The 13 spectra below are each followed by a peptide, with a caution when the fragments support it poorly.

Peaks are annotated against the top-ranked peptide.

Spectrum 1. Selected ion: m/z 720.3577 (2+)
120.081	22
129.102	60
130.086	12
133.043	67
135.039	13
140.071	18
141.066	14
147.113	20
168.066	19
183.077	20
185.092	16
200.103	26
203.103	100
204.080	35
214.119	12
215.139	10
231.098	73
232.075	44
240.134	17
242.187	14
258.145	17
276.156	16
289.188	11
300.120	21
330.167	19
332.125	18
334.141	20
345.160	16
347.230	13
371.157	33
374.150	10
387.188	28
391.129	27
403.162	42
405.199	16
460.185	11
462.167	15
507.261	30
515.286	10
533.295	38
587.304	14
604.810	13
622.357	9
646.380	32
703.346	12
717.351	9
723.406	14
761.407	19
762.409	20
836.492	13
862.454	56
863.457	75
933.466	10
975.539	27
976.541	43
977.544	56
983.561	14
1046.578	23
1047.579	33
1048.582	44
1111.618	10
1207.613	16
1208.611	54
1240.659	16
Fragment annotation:
147.113: y1
276.156: y2
405.199: y3
533.295: y4
646.380: y5
761.407: y6
862.454: y7
975.539: y8
1046.578: y9
231.098: b2
391.129: b3
462.167: b4
129.102: y1-H2O
130.086: y1-NH3
258.145: y2-H2O
387.188: y3-H2O
515.286: y4-H2O
203.103: a2
330.167: int(ITD)
345.160: int(C(+57.02)AI)
133.043: imm C(cam)
762.409: y6 iso1
863.457: y7 iso1
976.541: y8 iso1
977.544: y8 iso2
1047.579: y9 iso1
1048.582: y9 iso2
Suggested sequence: TEC(+57.02)AITDIKEEK as its M+3 isotope
Confidence in the match: high, 99%
Residues the ladder does not order: T1-E2

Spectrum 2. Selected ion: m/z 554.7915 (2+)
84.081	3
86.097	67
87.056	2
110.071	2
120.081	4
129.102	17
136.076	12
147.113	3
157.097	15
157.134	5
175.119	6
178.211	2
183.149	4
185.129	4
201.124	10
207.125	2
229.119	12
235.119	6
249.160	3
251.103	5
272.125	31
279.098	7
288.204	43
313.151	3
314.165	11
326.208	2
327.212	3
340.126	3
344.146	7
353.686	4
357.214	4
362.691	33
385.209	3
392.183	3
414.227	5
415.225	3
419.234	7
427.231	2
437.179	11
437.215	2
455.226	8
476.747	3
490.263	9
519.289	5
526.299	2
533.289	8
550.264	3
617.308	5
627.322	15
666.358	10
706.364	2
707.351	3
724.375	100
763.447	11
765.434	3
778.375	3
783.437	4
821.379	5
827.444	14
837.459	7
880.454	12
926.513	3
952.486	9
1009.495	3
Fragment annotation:
175.119: y1
288.204: y2
490.263: y4
627.322: y5
314.165: y5++
724.375: y6
362.691: y6++
837.459: y7
419.234: y7++
952.486: y8
476.747: y8++
706.364: y6-H2O
707.351: y6-NH3
353.686: y6-H2O++
201.124: int(DL-CO)
207.125: int(PH-CO)
229.119: int(DL)
235.119: int(PH)
340.126: int(HSD)
437.179: int(PHSD)
550.264: int(PHSDL)
86.097: imm L/I
110.071: imm H
Suggested sequence: (+42.01)-LDLPHSDLR as its M+1 isotope
Confidence in the match: fairly high, 90%
Residues the ladder does not order: S6-D7

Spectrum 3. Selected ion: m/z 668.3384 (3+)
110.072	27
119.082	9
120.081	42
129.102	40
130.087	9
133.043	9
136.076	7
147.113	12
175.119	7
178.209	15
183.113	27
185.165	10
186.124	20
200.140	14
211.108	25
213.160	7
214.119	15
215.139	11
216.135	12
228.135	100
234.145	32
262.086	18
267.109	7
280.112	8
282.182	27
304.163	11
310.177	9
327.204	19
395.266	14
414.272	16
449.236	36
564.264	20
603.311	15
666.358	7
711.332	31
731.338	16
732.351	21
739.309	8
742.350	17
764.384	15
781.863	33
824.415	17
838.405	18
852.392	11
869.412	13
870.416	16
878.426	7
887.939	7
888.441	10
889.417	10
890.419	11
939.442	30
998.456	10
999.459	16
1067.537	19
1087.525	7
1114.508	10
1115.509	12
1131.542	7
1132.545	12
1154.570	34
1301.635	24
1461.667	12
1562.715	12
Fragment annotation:
147.113: y1
234.145: y2
449.236: y4
564.264: y5
711.332: y6
824.415: y7
939.442: y8
1067.537: y9
1154.570: y10
1301.635: y11
1461.667: y12
731.338: y12++
1562.715: y13
781.863: y13++
838.405: y14++
887.939: y15++
228.135: b2
327.204: b3
129.102: y1-H2O
130.087: y1-NH3
216.135: y2-H2O
211.108: b2-NH3
310.177: b3-NH3
200.140: a2
185.165: int(VL-CO)
186.124: int(NV-CO)
213.160: int(VL)
214.119: int(NV)
215.139: int(LT)
262.086: int(TC(+57.02))
120.081: imm F
133.043: imm C(cam)
888.441: y15++ iso1
Suggested sequence: LNVLTC(+57.02)FSKDIFDSQSK as its M+1 isotope
Confidence in the match: high, 99%
Residues the ladder does not order: L1-N2, S14-Q15

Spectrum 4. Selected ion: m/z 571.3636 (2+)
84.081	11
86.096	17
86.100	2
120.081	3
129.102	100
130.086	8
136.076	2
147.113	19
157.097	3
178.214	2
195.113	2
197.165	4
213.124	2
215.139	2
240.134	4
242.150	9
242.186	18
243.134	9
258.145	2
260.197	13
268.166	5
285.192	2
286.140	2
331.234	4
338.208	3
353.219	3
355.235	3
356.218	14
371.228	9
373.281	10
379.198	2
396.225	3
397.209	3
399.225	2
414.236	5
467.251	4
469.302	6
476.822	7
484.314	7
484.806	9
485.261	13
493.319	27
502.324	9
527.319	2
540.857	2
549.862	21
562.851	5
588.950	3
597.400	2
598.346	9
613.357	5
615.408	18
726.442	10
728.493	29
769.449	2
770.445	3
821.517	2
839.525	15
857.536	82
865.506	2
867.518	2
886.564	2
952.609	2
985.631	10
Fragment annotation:
147.113: y1
260.197: y2
373.281: y3
502.324: y4
615.408: y5
728.493: y6
857.536: y7
985.631: y8
493.319: y8++
129.102: y1-H2O
130.086: y1-NH3
242.186: y2-H2O
484.314: y4-H2O
597.400: y5-H2O
839.525: y7-H2O
484.806: y8-NH3++
215.139: int(EI-CO)
240.134: int(KE-H2O)
243.134: int(EI)
258.145: int(KE)
338.208: int(EIL-H2O)
353.219: int(KEI-H2O)
356.218: int(EIL)
371.228: int(KEI)
469.302: int(ILEI)
485.261: int(EILE)
84.081: imm K-NH3
86.096: imm L/I
Suggested sequence: (+42.01)-LKEILEILK as its M+1 isotope
Confidence in the match: fairly high, 90%
Residues the ladder does not order: none

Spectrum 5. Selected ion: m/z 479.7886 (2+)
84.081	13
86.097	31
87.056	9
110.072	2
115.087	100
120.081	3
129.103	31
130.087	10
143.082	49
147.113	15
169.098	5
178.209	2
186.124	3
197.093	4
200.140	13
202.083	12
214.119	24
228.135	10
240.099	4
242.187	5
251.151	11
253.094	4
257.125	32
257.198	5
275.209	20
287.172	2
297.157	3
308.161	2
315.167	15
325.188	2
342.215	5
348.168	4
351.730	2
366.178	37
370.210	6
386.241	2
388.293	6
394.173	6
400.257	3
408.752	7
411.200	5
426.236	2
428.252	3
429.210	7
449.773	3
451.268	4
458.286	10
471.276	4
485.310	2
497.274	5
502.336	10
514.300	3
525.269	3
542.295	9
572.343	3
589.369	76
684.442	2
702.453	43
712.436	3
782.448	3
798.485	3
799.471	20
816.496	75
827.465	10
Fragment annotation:
147.113: y1
275.209: y2
388.293: y3
502.336: y4
589.369: y5
702.453: y6
351.730: y6++
816.496: y7
408.752: y7++
129.103: y1-H2O
130.087: y1-NH3
257.198: y2-H2O
485.310: y4-NH3
572.343: y5-NH3
684.442: y6-H2O
798.485: y7-H2O
799.471: y7-NH3
228.135: a2
202.083: int(SN)
242.187: int(IK)
297.157: int(NIS-H2O)
315.167: int(NIS)
428.252: int(ISNI)
429.210: int(NISN)
84.081: imm K-NH3
86.097: imm L/I
87.056: imm N
Suggested sequence: (+42.01)-VNISNIKK as its M+1 isotope
Confidence in the match: fairly high, 90%
Residues the ladder does not order: none

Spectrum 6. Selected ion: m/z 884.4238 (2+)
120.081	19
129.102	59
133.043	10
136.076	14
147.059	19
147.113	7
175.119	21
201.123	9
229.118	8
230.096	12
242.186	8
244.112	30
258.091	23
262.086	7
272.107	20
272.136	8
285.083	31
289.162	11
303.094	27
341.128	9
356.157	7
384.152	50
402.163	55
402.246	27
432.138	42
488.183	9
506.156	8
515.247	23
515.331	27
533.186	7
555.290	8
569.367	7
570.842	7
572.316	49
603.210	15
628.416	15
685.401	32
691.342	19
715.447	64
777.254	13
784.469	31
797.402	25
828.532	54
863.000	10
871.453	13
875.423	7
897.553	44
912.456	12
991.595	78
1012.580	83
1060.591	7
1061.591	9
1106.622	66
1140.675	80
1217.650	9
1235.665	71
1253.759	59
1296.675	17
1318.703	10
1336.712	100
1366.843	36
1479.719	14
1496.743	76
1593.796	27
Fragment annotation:
175.119: y1
289.162: y2
402.246: y3
515.331: y4
628.416: y5
715.447: y6
828.532: y7
991.595: y8
1106.622: y9
1235.665: y10
1336.712: y11
1496.743: y12
1593.796: y13
797.402: y13++
272.136: y2-NH3
1217.650: y10-H2O
1318.703: y11-H2O
1479.719: y12-NH3
201.123: int(LS)
230.096: int(PC(+57.02)-CO)
258.091: int(PC(+57.02))
262.086: int(C(+57.02)T)
488.183: int(PC(+57.02)TE)
506.156: int(C(+57.02)TED)
603.210: int(PC(+57.02)TED)
133.043: imm C(cam)
136.076: imm Y
Suggested sequence: (+42.01)-MPC(+57.02)TEDYLSLILNR as its M+1 isotope
Confidence in the match: fairly high, 90%
Residues the ladder does not order: none

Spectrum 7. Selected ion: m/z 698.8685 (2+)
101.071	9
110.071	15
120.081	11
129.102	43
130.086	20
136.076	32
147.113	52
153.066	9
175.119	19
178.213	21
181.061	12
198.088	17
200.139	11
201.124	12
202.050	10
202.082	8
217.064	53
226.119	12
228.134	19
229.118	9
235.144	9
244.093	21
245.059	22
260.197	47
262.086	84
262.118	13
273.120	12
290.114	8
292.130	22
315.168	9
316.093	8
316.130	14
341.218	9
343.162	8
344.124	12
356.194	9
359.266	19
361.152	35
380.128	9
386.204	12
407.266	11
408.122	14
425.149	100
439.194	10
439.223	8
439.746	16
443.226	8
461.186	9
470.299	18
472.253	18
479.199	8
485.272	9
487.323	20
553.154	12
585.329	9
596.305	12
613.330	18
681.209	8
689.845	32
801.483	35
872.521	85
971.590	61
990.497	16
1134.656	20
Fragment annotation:
147.113: y1
260.197: y2
359.266: y3
487.323: y4
801.483: y7
872.521: y8
971.590: y9
1134.656: y10
262.086: b2
425.149: b3
129.102: y1-H2O
130.086: y1-NH3
470.299: y4-NH3
198.088: b2-CH4SO
245.059: b2-NH3
361.152: b3-CH4SO
408.122: b3-NH3
200.139: int(NI-CO)
202.082: int(SN)
228.134: int(NI)
273.120: int(ASN)
315.168: int(SNI)
341.218: int(IQV)
356.194: int(NIQ)
386.204: int(ASNI)
443.226: int(SNIQ)
101.071: imm Q
136.076: imm Y
Suggested sequence: M(+15.99)NYVASNIQVLK as its M+1 isotope
Confidence in the match: high, 99%
Residues the ladder does not order: M1-N2, S6-I8

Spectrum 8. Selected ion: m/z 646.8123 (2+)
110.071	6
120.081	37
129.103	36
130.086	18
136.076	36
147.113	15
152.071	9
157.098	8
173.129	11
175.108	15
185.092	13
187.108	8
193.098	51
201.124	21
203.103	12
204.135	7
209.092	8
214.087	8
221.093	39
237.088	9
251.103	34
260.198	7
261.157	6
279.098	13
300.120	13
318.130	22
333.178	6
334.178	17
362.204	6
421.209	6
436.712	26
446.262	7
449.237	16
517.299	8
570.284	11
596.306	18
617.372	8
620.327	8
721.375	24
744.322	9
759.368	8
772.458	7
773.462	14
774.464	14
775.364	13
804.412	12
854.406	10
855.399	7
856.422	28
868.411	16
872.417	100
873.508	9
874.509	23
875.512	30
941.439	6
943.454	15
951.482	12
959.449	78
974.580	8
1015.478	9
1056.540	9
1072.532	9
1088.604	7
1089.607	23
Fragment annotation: no assignments
Suggested sequence: no peptide assigned

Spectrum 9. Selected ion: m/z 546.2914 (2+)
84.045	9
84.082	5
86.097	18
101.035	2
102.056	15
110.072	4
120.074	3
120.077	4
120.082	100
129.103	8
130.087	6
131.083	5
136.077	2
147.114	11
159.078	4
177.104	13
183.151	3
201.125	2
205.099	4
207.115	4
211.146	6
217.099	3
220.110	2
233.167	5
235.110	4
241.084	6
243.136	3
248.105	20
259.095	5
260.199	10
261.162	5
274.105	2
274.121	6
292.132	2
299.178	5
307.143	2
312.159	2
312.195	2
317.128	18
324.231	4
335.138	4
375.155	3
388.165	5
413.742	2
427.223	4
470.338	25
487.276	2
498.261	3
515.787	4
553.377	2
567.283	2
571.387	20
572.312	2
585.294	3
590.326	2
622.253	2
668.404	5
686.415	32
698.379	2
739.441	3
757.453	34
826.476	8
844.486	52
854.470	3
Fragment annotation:
147.114: y1
260.199: y2
470.338: y4
571.387: y5
686.415: y6
757.453: y7
844.486: y8
129.103: y1-H2O
130.087: y1-NH3
553.377: y5-H2O
668.404: y6-H2O
739.441: y7-H2O
826.476: y8-H2O
413.742: y8-H2O++
487.276: y9-H2O++
131.083: int(SA-CO)
159.078: int(SA)
183.151: int(PI-CO)
207.115: int(FS-CO)
211.146: int(PI)
217.099: int(FS-H2O)
235.110: int(FS)
274.105: int(SAD)
312.195: int(TPI)
324.231: int(PII)
375.155: int(SADT)
427.223: int(DTPI)
84.082: imm K-NH3
86.097: imm L/I
120.082: imm F
Suggested sequence: (+42.01)-GFSADTPIIK as its M+1 isotope
Confidence in the match: fairly high, 90%
Residues the ladder does not order: G1-F2, P7-I8

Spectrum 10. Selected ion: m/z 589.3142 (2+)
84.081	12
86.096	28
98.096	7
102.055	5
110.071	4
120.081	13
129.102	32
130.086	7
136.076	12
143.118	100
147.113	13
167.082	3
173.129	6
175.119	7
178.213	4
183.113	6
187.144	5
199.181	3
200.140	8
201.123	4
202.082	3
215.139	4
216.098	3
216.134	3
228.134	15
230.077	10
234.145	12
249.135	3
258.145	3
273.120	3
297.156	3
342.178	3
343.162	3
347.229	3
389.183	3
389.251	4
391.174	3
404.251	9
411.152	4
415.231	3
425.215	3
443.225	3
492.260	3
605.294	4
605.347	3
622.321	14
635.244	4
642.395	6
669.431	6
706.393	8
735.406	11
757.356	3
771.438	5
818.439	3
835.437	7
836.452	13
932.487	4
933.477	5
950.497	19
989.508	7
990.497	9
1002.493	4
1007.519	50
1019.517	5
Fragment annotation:
147.113: y1
735.406: y6
950.497: y8
1007.519: y9
228.134: b2
443.225: b4
129.102: y1-H2O
130.086: y1-NH3
932.487: y8-H2O
933.477: y8-NH3
989.508: y9-H2O
990.497: y9-NH3
143.118: a1
200.140: a2
415.231: a4
187.144: int(TL-CO)
215.139: int(TL)
216.098: int(TN)
273.120: int(GTN)
84.081: imm K-NH3
86.096: imm L/I
Suggested sequence: (+42.01)-KGTNTTLC(+57.02)IK
Confidence in the match: low, 60%
Lower-ranked matches: (+42.01)-KGNTTTLC(+57.02)IK (very low, 35%)
These differ by one swap of neighbours.

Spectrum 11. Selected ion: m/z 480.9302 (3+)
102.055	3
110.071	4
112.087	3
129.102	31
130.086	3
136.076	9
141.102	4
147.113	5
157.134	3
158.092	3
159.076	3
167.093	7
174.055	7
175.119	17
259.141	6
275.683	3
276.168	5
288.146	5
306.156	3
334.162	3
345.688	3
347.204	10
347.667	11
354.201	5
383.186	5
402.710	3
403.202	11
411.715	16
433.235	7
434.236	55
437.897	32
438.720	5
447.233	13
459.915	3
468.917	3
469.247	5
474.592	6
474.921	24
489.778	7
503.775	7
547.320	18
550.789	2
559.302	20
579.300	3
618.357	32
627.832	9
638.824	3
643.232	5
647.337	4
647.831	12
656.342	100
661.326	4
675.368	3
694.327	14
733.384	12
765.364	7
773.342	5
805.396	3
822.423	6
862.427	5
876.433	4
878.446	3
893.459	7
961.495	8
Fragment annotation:
147.113: y1
276.168: b2
434.236: b4
547.320: b5
618.357: b6
733.384: b7
129.102: y1-H2O
130.086: y1-NH3
259.141: b2-NH3
474.921: p-H2O+++
Suggested sequence: FKTGIAN(+0.98)PFIGFK
Confidence in the match: medium, 80%
Lower-ranked matches: FKTGIANPFIGFK as its M+1 isotope (very low, 10%)
A deamidated peptide is hard to tell from a heavier isotope of the unmodified one.

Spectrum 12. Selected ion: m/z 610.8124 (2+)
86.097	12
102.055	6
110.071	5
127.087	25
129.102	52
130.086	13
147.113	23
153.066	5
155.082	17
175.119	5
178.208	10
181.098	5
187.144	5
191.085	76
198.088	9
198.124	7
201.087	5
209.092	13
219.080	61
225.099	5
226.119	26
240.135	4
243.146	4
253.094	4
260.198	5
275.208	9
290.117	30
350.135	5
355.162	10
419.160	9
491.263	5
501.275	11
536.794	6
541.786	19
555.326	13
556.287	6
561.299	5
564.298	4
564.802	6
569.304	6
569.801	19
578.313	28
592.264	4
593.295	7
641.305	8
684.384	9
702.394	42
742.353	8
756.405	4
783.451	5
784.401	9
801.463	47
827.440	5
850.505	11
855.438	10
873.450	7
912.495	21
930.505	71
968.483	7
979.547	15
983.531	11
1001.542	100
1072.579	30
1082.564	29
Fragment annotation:
555.326: y5
702.394: y6
801.463: y7
930.505: y8
1001.542: y9
501.275: y9++
1072.579: y10
536.794: y10++
219.080: b2
290.117: b3
419.160: b4
684.384: y6-H2O
783.451: y7-H2O
912.495: y8-H2O
983.531: y9-H2O
155.082: b2-CH4SO
226.119: b3-CH4SO
355.162: b4-CH4SO
191.085: a2
578.313: p-CH4SO++
201.087: int(AE)
86.097: imm L/I
102.055: imm E
110.071: imm H
Suggested sequence: M(+15.99)AAEVFHTLKG as its M+1 isotope
Confidence in the match: high, 99%
Residues the ladder does not order: H7-G11

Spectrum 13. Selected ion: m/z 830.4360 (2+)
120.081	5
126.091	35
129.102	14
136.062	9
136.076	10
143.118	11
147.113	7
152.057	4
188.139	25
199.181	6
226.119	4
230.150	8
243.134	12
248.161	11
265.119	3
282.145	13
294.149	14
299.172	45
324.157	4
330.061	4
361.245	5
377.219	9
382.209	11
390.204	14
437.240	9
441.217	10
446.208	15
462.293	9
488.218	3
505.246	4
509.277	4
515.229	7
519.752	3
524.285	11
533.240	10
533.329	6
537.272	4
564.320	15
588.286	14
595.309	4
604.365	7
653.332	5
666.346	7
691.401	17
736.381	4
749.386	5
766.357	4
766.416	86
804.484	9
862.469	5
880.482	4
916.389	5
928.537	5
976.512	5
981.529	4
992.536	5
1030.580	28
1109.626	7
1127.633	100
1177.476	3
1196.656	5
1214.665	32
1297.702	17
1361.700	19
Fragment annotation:
147.113: y1
248.161: y2
361.245: y3
462.293: y4
533.329: y5
604.365: y6
691.401: y7
804.484: y8
1030.580: y10
1127.633: y11
564.320: y11++
1214.665: y12
1361.700: y13
299.172: b2
446.208: b3
533.240: b4
129.102: y1-H2O
230.150: y2-H2O
1109.626: y11-H2O
1196.656: y12-H2O
1297.702: y13-CH4SO
736.381: y14-H2O++
282.145: b2-NH3
382.209: b3-CH4SO
515.229: b4-H2O
519.752: b9-H2O++
143.118: a1
505.246: a4
243.134: int(EI)
324.157: int(PPE)
437.240: int(PPEI)
595.309: int(PPEISA)
Suggested sequence: (+42.01)-KQM(+15.99)SPPEISAATLTK
Confidence in the match: fairly high, 95%
Precursor error: +1.5 ppm
Residues the ladder does not order: K1-Q2, P6-E7

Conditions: The sample derives from Borreliella burgdorferi.